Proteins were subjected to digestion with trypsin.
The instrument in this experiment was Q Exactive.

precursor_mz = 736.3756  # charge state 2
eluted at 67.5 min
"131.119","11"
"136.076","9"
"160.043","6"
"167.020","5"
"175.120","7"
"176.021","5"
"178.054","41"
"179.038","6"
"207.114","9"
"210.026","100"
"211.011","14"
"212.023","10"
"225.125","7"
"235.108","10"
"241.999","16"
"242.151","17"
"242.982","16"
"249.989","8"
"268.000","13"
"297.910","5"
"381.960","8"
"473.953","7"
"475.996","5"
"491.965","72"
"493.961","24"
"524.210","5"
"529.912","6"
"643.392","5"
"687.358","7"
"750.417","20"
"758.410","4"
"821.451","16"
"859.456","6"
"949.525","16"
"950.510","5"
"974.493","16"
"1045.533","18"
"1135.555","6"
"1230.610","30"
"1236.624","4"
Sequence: LQGQADTDLNALGR
Estimated confidence: 0.50
Competing matches: LQGQADTDINALGR, probability 0.50
Observed mass: 1470.737 Da
Peak identities under the best match:
175.12: y1+
225.13: b2-NH3+
242.15: b2+
643.39: y6+
758.41: y7+
974.49: y9+
1045.53: y10+
1230.61: y12+